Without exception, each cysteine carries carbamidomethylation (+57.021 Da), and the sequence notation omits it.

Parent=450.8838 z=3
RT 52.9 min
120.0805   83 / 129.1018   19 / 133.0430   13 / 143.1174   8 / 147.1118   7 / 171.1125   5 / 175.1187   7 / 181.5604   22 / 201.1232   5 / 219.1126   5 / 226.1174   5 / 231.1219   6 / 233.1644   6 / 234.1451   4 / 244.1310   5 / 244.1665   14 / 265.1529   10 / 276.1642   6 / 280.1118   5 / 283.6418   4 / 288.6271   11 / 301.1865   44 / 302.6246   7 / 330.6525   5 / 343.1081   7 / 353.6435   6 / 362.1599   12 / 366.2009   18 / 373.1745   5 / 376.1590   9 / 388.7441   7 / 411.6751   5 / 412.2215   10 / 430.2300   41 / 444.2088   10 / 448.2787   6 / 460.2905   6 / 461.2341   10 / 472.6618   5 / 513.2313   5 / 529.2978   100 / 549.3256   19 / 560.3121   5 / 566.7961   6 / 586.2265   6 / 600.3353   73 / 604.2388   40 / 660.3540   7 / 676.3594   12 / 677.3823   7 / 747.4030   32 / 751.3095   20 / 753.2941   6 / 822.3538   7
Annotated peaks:
* 120.0805 = imm F
* 129.1018 = y1-H2O
* 133.0430 = imm C(cam)
* 143.1174 = internal AV-CO
* 147.1118 = y1
* 171.1125 = internal AV
* 219.1126 = internal FA
* 226.1174 = b2-H2O
* 244.1310 = b2
* 244.1665 = y2
* 265.1529 = y5++
* 301.1865 = y3
* 302.6246 = b5++
* 373.1745 = b3
* 376.1590 = b6++
* 411.6751 = b7++
* 412.2215 = y4-H2O
* 430.2300 = y4
* 444.2088 = b4
* 529.2978 = y5
* 586.2265 = b5-H2O
* 600.3353 = y6
* 604.2388 = b5
* 747.4030 = y7
* 751.3095 = b6
* 822.3538 = b7
Candidates:
  DKEACFAVEGPK 99%
Modifications: only the fixed ones; Monoisotopic mass: 1349.6286 Da; Precursor mass error: +0.8 ppm; Explained intensity: 72%; Protein: Albumin (ALB, P02769); Protein positions: 586-597; Organism: Bos taurus; Specificity: one end was not made by the enzyme

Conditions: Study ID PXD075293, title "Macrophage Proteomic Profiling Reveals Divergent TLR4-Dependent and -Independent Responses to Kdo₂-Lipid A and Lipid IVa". Source organism: Mus musculus. Sample conditions: strain: immortalized bone-marrow-derived macrophages (iBMDM); material: cells; genotype: AOAH knockout; treatment: Pam3CSK4 priming then transfected Kdo2-lipid A (double stimulation); time: 6 h priming then 24 h transfection. Digestion enzyme: trypsin. Fragmentation: HCD; instrument: LTQ Orbitrap Elite.